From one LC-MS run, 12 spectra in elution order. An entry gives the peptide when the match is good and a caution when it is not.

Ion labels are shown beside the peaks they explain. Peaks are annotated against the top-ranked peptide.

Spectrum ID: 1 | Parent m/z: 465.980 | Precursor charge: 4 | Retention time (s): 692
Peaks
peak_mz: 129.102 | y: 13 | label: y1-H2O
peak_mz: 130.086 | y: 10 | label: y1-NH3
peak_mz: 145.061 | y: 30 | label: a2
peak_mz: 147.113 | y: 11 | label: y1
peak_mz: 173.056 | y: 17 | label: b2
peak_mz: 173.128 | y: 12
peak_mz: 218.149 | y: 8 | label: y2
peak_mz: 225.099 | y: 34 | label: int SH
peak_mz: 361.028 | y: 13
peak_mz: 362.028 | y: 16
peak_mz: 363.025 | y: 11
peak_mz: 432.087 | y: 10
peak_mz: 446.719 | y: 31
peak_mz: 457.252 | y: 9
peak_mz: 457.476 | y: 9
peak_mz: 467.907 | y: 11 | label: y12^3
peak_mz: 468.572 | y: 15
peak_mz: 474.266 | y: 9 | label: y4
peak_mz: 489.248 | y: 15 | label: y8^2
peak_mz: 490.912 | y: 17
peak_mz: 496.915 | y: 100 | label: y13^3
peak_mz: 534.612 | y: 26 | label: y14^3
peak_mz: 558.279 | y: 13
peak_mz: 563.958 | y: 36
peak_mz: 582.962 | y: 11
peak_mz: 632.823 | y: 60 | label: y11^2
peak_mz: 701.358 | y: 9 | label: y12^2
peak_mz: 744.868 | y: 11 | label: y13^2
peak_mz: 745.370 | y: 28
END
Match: N[+0.9840]GSISHSSITHQHQQAK
Confidence: 90%
Calculated monoisotopic mass: 1859.8874 Da
Backbone bonds with an ion: 9 of 16

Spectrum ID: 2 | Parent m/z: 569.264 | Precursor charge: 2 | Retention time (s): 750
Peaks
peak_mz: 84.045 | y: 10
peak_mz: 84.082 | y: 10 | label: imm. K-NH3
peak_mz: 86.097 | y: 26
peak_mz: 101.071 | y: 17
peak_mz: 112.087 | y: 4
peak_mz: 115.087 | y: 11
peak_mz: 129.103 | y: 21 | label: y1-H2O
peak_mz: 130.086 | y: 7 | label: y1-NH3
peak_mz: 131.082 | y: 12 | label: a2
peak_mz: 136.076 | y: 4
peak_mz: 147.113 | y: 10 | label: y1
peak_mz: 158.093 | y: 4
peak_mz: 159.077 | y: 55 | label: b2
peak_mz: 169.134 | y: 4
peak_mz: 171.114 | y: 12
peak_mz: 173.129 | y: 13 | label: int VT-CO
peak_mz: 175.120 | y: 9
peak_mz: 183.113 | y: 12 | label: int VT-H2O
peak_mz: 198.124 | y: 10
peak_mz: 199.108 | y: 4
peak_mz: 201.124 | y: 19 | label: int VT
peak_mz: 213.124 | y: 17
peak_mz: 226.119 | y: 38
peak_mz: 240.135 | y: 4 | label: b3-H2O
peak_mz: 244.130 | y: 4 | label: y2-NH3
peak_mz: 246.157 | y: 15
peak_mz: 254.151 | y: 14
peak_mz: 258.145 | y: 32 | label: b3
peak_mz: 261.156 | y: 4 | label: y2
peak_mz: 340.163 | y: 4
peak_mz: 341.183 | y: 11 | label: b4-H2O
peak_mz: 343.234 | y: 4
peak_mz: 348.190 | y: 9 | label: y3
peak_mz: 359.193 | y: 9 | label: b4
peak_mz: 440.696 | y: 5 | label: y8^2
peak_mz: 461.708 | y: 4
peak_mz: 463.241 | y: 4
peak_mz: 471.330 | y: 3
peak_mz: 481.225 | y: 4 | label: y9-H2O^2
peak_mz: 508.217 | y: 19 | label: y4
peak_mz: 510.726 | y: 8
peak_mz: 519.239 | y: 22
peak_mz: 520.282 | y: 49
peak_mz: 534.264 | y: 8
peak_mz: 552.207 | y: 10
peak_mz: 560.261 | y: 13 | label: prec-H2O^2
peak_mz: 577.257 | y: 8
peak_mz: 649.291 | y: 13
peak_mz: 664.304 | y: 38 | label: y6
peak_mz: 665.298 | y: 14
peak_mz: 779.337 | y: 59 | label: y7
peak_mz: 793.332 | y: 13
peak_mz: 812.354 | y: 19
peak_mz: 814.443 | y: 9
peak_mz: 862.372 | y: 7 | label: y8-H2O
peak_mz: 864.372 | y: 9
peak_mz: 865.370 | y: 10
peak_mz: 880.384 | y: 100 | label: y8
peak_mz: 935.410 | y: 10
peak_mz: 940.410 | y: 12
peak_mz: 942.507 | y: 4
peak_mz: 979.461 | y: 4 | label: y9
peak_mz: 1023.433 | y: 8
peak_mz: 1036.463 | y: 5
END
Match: TGVTN[+0.9840]GVC[+57.0215]SNK
Confidence: 98%
Calculated monoisotopic mass: 1136.5132 Da
Backbone bonds with an ion: 8 of 10

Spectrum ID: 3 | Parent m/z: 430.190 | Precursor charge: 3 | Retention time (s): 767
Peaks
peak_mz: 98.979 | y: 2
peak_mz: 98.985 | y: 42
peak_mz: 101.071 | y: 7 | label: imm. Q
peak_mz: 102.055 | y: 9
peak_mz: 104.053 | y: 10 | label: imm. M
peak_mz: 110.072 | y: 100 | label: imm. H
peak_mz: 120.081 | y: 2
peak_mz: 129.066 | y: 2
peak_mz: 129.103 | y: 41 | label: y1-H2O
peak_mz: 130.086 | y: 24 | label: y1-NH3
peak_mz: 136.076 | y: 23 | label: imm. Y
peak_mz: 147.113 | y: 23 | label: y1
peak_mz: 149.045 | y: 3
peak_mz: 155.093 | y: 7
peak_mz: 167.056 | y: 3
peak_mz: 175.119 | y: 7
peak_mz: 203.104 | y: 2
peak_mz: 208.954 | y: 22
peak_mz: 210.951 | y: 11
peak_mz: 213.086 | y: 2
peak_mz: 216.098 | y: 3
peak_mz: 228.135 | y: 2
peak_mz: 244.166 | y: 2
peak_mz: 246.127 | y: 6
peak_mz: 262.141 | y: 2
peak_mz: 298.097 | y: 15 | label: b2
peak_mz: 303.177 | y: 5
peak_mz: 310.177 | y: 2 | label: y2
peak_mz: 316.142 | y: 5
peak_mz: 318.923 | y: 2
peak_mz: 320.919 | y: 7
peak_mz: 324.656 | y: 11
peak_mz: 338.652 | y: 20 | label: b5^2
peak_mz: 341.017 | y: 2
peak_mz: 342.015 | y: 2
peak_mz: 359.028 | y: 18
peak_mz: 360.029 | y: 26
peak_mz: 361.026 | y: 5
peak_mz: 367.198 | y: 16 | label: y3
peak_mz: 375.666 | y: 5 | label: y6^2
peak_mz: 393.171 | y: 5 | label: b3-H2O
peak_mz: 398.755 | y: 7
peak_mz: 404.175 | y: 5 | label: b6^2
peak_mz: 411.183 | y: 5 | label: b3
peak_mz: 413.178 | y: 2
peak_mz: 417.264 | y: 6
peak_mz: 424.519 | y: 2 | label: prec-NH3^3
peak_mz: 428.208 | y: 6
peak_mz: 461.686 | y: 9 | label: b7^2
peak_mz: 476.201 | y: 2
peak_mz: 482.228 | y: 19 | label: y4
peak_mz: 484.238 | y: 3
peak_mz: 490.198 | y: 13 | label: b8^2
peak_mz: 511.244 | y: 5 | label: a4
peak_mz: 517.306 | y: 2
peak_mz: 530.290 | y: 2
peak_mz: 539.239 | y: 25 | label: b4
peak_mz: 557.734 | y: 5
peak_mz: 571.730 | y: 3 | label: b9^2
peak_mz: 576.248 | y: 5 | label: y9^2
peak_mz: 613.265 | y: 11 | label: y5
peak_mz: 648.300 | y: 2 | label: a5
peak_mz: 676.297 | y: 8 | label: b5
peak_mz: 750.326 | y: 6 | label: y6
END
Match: HC[+57.0215]LQHMN[+0.9840]GYK
Confidence: 99%
Calculated monoisotopic mass: 1287.5489 Da
Backbone bonds with an ion: 9 of 9

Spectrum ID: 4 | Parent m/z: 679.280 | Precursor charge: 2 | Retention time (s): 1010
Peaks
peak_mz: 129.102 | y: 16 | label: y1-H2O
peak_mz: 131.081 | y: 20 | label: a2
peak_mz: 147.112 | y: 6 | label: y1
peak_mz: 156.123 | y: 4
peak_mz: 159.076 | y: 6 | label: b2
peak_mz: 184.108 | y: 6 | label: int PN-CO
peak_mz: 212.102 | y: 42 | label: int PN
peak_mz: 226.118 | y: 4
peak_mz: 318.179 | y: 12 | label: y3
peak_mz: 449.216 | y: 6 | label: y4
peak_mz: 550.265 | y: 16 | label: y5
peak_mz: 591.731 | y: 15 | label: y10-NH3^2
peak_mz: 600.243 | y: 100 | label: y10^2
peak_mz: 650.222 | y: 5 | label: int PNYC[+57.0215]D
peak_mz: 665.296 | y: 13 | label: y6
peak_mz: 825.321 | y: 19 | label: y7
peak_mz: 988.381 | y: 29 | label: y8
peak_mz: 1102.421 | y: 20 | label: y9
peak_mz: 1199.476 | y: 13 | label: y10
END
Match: SAPNYC[+57.0215]DTMGNK
Confidence: 99%
Calculated monoisotopic mass: 1356.5438 Da
Backbone bonds with an ion: 9 of 11

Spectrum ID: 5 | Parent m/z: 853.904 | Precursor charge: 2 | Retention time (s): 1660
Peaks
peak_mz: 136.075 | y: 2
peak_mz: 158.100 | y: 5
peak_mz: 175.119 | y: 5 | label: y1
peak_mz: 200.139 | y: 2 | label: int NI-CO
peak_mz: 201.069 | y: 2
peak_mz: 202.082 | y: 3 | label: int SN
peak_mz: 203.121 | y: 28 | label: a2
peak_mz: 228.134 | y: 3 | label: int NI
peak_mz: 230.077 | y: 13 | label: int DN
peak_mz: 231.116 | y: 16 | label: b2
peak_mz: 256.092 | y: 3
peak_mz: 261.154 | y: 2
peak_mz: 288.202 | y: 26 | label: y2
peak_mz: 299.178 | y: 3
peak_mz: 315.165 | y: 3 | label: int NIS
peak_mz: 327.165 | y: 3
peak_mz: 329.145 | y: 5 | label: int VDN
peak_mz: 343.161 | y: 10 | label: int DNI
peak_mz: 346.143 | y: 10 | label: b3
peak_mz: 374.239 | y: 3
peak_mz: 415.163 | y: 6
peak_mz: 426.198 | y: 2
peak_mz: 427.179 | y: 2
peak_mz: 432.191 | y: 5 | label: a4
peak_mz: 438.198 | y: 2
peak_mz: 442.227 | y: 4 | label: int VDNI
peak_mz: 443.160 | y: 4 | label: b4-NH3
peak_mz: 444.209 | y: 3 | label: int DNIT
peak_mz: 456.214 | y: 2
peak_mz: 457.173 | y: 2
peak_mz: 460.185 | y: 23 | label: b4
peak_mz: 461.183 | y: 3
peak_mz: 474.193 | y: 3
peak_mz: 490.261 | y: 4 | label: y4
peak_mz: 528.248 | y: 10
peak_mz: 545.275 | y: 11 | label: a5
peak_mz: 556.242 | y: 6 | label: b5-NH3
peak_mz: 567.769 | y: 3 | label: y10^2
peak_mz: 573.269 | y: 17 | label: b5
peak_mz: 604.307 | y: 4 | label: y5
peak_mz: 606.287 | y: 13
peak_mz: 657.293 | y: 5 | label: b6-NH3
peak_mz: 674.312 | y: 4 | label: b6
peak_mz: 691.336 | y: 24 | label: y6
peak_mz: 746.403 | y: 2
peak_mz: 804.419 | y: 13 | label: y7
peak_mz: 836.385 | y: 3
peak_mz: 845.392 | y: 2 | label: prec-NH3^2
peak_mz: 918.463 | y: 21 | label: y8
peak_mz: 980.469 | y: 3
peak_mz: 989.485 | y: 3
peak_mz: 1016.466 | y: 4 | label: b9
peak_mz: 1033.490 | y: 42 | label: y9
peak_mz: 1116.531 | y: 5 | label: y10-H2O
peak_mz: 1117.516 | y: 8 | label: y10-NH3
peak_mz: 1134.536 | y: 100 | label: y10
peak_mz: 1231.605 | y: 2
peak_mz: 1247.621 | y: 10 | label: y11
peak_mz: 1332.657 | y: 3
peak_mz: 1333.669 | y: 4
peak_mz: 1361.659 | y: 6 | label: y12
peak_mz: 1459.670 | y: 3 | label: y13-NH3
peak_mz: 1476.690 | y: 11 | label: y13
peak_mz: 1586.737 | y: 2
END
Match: MVDNITN[+0.9840]NISNSDLR
Confidence: 95%
Calculated monoisotopic mass: 1705.7941 Da
Backbone bonds with an ion: 12 of 14

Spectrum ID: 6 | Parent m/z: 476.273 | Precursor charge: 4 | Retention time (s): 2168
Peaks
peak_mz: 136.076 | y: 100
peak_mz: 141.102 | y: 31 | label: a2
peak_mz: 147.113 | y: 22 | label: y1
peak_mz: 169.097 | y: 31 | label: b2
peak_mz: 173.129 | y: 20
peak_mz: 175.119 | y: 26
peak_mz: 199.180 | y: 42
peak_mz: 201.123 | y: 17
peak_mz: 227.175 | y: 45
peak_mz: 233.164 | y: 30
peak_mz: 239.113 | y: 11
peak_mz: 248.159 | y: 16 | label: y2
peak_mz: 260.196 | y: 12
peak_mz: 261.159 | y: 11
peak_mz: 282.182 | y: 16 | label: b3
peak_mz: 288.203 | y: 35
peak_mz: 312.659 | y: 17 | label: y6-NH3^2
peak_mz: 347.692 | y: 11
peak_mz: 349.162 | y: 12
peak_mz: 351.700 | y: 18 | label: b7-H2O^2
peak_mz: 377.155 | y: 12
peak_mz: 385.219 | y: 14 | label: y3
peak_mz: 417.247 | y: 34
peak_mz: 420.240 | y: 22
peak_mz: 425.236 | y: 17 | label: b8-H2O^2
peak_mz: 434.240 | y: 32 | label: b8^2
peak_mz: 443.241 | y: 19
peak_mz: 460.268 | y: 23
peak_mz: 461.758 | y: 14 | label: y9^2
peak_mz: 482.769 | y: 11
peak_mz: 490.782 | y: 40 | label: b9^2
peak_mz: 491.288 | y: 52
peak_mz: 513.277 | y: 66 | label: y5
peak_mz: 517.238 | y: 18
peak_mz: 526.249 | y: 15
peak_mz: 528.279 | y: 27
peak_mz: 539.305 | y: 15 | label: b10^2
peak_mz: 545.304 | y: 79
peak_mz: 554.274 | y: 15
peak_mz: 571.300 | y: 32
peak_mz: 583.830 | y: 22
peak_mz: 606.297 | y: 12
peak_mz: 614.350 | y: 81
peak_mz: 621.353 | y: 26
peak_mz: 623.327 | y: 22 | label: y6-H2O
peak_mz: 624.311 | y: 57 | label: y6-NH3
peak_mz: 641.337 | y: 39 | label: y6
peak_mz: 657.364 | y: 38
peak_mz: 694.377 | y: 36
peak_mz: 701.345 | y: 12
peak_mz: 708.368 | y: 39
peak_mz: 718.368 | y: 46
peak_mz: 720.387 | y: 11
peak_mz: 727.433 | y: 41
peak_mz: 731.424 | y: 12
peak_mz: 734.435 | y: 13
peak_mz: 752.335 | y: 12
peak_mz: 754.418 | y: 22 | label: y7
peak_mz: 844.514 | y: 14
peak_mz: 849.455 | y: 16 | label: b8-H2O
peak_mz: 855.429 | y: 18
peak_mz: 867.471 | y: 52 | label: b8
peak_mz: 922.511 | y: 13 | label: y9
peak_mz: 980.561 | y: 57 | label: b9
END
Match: PALLHSTFIPALQGAHTK
Confidence: 99%
Calculated monoisotopic mass: 1901.0523 Da
Backbone bonds with an ion: 11 of 17

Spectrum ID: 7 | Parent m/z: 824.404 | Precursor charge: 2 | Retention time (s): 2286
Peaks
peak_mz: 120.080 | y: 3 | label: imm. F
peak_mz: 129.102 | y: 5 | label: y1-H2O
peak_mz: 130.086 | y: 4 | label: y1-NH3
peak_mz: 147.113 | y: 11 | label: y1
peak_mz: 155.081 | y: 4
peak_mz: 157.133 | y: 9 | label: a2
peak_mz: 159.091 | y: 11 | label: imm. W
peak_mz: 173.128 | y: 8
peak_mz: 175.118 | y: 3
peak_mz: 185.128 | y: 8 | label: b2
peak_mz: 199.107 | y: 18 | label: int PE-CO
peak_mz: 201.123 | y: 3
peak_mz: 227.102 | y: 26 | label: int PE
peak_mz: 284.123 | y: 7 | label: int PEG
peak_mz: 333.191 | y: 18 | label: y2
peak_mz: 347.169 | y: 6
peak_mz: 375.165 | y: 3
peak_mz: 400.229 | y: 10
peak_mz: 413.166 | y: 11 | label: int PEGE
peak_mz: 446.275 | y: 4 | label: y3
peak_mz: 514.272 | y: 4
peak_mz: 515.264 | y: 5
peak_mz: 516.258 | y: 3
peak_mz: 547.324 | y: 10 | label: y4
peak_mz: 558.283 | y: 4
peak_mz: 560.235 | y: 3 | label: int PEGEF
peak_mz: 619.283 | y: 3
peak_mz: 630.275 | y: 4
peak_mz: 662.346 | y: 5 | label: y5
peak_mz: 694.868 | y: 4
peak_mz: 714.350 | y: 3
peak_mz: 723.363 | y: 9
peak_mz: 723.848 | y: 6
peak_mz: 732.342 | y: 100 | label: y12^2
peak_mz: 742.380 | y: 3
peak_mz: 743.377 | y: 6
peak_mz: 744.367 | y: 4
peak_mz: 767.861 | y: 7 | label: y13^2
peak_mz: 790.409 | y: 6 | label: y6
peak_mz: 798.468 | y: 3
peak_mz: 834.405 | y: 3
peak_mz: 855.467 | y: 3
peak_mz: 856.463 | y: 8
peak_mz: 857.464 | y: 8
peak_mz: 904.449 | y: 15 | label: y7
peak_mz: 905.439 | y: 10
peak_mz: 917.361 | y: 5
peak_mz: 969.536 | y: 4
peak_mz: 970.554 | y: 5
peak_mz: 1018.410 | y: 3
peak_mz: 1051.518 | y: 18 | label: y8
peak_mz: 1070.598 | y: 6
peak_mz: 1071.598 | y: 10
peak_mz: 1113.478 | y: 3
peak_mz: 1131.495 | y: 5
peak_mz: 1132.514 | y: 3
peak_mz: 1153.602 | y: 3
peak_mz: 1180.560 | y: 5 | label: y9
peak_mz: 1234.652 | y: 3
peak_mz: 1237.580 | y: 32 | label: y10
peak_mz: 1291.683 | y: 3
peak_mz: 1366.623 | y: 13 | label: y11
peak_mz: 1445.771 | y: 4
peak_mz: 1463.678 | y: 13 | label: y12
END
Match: IAPEGEFNQDTLWK
Confidence: 99%
Calculated monoisotopic mass: 1646.7940 Da
Backbone bonds with an ion: 13 of 13

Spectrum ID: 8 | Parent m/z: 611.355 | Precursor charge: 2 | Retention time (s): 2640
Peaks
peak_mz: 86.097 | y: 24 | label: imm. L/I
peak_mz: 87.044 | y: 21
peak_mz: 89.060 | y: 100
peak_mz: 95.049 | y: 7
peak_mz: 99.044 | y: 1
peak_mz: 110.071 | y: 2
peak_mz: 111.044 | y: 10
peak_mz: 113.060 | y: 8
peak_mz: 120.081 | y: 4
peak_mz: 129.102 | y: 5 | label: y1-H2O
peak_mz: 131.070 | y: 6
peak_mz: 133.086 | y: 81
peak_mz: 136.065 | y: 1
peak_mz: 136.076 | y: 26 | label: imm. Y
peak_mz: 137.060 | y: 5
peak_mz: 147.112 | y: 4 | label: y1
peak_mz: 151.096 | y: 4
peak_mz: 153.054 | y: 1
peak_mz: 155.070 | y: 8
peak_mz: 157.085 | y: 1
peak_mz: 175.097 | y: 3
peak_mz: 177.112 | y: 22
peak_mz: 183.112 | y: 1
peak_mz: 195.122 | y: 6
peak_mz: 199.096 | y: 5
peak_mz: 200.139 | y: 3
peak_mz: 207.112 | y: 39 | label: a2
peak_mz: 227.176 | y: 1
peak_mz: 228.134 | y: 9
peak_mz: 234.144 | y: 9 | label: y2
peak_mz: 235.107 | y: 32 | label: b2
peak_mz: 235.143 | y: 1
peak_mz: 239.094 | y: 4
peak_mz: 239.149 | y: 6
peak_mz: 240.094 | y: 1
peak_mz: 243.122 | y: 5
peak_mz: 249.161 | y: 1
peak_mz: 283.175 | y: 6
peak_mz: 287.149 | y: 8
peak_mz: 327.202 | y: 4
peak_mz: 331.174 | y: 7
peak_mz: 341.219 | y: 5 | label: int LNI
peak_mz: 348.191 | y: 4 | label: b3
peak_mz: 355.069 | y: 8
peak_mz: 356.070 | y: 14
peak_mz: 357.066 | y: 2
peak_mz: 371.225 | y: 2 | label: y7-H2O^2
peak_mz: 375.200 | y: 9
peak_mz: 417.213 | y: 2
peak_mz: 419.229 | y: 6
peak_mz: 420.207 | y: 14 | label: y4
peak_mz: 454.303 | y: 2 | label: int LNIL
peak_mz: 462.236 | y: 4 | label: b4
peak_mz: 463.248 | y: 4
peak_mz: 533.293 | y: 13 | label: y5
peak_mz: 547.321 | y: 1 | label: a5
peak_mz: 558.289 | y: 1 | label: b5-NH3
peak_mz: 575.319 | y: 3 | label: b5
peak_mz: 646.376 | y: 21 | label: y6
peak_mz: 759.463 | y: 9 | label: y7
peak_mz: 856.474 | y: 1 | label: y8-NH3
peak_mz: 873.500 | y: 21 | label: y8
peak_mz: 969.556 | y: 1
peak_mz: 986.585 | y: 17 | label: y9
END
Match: AYLNILLGESK via the M+1 peak
Confidence: 90%
Calculated monoisotopic mass: 1219.6812 Da
Backbone bonds with an ion: 8 of 10

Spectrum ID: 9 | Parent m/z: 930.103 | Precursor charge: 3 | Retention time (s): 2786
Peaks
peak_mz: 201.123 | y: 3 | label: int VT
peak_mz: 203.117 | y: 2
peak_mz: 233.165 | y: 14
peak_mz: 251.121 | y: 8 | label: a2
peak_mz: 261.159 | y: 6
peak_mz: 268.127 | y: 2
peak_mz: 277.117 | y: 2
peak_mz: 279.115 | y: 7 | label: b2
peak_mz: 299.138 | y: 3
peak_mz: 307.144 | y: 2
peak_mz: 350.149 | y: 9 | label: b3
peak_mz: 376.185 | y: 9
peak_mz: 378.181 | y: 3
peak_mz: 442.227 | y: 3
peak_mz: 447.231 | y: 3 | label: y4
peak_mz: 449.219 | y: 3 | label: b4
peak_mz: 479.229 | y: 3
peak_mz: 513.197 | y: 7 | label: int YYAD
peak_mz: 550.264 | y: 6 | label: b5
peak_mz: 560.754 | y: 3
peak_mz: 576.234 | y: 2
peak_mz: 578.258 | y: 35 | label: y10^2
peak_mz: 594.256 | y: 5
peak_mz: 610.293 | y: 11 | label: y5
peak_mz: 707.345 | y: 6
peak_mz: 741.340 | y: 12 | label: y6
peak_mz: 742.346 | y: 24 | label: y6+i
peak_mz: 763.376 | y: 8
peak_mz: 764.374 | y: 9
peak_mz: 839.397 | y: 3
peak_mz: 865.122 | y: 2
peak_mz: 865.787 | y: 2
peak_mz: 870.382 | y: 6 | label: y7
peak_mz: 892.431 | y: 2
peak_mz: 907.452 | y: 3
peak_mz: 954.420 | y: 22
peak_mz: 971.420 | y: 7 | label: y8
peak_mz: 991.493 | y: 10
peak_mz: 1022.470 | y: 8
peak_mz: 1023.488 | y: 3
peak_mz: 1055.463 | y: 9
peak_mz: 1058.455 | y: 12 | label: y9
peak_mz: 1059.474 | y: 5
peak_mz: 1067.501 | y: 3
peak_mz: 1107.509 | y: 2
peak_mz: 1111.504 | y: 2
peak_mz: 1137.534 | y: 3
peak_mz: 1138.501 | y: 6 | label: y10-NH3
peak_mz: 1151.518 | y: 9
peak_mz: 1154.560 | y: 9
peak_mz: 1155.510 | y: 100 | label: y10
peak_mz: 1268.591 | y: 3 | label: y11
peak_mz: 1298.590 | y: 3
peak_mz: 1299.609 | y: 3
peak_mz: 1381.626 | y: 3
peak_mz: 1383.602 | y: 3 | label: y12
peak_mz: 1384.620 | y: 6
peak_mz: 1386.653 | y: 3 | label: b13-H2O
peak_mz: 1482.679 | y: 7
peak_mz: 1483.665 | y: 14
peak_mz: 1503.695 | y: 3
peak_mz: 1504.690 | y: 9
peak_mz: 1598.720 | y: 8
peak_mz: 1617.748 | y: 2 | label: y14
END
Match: FMAVTP[+15.9949]STGVYYADIPSTEMYNTGR via the M+1 peak
Confidence: 90%
Calculated monoisotopic mass: 2786.2568 Da
Backbone bonds with an ion: 14 of 24

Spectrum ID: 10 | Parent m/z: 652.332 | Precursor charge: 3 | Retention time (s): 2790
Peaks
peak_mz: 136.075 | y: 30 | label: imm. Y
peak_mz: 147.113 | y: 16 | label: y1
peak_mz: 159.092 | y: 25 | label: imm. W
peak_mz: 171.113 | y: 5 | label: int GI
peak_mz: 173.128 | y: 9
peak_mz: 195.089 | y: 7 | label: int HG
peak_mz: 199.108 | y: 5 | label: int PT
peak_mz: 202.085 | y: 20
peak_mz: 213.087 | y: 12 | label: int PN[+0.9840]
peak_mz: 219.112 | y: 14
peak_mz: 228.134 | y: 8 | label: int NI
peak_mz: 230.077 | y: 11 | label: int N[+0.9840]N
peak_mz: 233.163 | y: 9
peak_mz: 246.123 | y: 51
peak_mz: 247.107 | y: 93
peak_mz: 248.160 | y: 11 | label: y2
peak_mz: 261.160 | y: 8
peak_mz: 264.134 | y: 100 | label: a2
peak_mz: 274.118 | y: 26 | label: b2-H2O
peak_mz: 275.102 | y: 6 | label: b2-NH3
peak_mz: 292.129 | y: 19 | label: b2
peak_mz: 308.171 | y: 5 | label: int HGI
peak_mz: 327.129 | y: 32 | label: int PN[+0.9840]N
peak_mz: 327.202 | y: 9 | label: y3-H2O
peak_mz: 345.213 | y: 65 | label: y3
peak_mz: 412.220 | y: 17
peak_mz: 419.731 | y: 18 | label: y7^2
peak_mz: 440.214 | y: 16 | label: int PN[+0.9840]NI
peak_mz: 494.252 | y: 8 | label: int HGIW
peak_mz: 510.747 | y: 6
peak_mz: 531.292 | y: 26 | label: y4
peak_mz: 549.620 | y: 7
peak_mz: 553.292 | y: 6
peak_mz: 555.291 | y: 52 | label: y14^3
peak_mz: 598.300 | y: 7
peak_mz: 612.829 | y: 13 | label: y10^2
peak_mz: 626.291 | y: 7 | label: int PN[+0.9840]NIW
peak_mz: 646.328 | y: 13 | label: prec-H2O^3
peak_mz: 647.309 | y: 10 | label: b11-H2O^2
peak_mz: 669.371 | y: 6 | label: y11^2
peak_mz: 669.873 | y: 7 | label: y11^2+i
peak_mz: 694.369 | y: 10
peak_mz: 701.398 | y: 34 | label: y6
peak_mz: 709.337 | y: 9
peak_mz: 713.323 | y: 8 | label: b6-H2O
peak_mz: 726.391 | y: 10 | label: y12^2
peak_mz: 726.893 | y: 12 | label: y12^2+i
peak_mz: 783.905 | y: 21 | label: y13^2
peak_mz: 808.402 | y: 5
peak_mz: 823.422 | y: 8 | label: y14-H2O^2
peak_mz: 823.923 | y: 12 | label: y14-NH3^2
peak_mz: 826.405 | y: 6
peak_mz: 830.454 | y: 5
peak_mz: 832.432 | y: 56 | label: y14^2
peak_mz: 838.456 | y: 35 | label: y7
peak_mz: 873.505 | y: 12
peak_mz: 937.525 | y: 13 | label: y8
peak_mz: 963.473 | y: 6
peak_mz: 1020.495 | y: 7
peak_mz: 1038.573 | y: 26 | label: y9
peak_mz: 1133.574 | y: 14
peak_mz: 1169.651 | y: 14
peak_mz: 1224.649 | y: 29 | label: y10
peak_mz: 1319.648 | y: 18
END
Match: QYPN[+0.9840]NIWTVHGIWPTK
Confidence: 80%
Other contenders: QYPNN[+0.9840]IWTVHGIWPTK (20%)
These differ only in where the modification sits.

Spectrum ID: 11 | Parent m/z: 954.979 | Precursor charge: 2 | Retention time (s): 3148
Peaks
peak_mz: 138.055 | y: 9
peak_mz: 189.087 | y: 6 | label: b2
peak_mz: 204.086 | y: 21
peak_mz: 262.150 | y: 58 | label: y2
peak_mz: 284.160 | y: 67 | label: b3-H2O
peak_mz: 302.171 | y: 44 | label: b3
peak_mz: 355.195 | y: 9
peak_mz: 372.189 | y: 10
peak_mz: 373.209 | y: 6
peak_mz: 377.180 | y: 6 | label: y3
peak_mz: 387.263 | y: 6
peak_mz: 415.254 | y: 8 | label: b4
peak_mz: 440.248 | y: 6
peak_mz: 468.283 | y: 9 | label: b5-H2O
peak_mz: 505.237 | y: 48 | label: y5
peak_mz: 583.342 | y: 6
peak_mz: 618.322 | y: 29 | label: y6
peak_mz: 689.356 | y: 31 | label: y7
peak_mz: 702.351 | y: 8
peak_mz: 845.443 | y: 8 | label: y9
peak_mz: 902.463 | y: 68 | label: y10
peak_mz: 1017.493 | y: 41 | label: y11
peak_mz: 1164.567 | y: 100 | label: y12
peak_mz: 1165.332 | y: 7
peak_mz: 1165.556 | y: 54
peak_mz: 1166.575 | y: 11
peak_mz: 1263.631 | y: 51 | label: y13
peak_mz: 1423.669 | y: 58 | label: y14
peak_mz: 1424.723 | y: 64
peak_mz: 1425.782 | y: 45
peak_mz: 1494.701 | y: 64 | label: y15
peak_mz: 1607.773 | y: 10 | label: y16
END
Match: TSIIAC[+57.0215]VFDGGVALGADSR
Confidence: 99%
Calculated monoisotopic mass: 1907.9411 Da
Backbone bonds with an ion: 14 of 18

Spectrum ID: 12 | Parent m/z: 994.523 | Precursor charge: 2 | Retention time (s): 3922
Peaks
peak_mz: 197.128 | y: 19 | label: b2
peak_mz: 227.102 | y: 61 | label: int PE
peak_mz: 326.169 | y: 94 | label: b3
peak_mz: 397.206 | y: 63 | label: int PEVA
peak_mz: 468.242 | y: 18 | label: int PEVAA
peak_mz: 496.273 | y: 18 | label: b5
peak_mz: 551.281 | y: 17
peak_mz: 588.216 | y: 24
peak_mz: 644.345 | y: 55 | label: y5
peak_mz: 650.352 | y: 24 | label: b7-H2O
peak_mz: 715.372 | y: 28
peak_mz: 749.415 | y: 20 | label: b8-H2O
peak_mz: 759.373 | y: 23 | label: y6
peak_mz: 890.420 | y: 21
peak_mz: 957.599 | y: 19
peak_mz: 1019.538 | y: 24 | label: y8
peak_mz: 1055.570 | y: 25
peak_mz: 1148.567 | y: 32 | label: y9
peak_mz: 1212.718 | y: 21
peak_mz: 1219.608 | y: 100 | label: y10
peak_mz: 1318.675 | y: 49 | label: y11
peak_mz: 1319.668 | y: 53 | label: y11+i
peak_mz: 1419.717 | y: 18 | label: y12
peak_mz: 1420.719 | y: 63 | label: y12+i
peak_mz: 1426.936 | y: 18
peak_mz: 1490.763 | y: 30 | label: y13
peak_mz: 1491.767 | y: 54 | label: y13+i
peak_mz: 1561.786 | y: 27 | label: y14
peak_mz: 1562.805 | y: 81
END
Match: VPEVAATVAEFLDNLNQR via the M+2 peak
Confidence: 99%
Calculated monoisotopic mass: 1985.0218 Da
Backbone bonds with an ion: 11 of 17

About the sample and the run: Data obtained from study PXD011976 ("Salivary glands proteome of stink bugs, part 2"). Sample species: Nezara viridula. Salivary gland proteomes of two phytophagous stink bugs, the invasive brown marmorated stink bug and the native southern green stink bug, were characterised by LC-MS/MS to compare salivary protein functions relevant to plant-insect interactions. This part of the dataset holds the southern green stink bug sample. The sample: material: salivary glands; sex and stage: mature female; extract: soluble protein extract, trypsin digest. Proteolysis was carried out with trypsin. Instrument for these spectra: Q Exactive Plus.